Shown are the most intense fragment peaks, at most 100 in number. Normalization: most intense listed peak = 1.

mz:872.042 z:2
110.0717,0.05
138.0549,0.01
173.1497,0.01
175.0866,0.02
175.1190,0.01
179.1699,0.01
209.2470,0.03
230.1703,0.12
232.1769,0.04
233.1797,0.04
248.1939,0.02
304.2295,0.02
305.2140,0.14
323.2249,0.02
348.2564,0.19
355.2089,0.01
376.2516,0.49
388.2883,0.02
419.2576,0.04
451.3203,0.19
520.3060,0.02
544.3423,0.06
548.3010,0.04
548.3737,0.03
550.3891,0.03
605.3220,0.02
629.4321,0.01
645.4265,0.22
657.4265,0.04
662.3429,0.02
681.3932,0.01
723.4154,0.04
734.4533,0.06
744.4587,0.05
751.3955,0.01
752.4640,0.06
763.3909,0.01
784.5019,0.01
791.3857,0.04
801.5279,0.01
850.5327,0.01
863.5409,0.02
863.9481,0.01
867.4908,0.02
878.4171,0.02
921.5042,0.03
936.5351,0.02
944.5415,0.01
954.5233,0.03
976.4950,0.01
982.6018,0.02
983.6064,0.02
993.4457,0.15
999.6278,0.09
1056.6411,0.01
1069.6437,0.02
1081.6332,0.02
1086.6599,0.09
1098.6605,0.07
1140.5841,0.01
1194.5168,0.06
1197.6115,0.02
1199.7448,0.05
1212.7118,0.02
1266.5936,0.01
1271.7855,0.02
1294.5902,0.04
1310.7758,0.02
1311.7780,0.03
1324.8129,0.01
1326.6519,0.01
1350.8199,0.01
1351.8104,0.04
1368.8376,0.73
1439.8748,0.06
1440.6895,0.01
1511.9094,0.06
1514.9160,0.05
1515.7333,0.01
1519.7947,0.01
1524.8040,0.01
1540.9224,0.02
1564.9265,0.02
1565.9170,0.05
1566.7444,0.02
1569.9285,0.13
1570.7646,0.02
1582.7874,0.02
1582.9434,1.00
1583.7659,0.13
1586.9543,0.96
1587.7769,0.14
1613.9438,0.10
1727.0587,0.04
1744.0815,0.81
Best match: [TMTpro]-APALSPTRPPK[TMTpro]
Match probability: 99%
Other candidates: none in contention
Mods: a TMTpro tag on the N-terminus and a TMTpro tag on K11
Elemental formula: C67[13C]14H137N17[15N]4O20
Calculated monoisotopic mass: 1742.0700 Da
Measured neutral mass: 1742.069 Da
Assignments:
* 305.2140 = tag ion
* 348.2564 = a1
* 355.2089 = internal PTR
* 376.2516 = b1
* 451.3203 = y1
* 544.3423 = b3
* 548.3737 = y2
* 629.4321 = a4
* 645.4265 = y3
* 657.4265 = b4
* 744.4587 = b5
* 784.5019 = y4-NH3
* 801.5279 = y4
* 982.6018 = y6-NH3
* 983.6064 = y6-NH3 13C
* 999.6278 = y6
* 1069.6437 = y7-NH3
* 1081.6332 = b8-NH3
* 1086.6599 = y7
* 1098.6605 = b8
* 1199.7448 = y8
* 1350.8199 = y10-NH3

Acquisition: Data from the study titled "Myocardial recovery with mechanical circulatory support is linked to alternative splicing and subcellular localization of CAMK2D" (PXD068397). Species: Homo sapiens. Proteins were digested with trypsin. The instrument was Q Exactive HF-X. Peaks come from MaxQuant's processed lists, in which most multiply charged fragments are given as 1+.